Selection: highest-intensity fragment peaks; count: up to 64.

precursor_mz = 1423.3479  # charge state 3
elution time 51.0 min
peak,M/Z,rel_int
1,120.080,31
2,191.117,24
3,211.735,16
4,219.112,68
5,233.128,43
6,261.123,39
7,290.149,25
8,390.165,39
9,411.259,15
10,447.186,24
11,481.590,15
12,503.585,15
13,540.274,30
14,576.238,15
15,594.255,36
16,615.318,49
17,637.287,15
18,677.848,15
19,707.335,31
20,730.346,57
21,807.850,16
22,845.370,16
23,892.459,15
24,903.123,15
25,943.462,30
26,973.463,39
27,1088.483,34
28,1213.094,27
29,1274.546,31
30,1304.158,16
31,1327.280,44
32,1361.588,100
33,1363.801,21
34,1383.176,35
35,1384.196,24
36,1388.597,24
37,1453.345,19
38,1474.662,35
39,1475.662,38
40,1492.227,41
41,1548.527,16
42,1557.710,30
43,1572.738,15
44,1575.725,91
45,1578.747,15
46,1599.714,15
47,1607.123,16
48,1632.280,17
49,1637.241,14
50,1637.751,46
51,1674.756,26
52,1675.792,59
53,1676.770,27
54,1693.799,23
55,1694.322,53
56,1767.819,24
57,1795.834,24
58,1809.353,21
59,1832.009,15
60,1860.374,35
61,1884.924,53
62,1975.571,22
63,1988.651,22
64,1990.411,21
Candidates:
#1 FAAPYEGFIC(+57.02)ESDQTKPLSNQPIVTISADDKDDTANGPR	90%
Molecular formula: C184H283N49O66S
Theoretical neutral mass: 4267.0015 Da
Mass error: +4.8 ppm
Share of listed intensity explained: 50%
Observed mass: 4267.022 Da
Ions assigned: 120.08: imm(F); 191.12: a2+; 219.11: b2+; 290.15: b3+; 390.17: PYE internal; 411.26: PIVT internal; 447.19: PYEG internal; 540.27: PLSNQ internal; 594.26: PYEGF internal; 615.32: y6+; 707.34: PYEGFI internal; 730.35: y7+; 845.37: y8+; 973.46: y9+; 1088.48: y10+; 1274.55: y12+; 1361.59: y13+; 1474.66: y14+; 1475.66: y14+ isotope; 1492.23: y28++; 1557.71: y15-H2O+; 1575.73: y15+; 1884.92: y18+; 1990.41: b37-NH3++

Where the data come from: This one is from Homo sapiens. Conditions of this sample: clinical group: histologically normal; time: fetal; material: testis; extract: basic reversed-phase peptide fractionation; method: basic reversed-phase fractionation, LTQ Orbitrap Elite; fraction: 09. The protein sample was treated with trypsin for digestion. Fragmentation was done with HCD.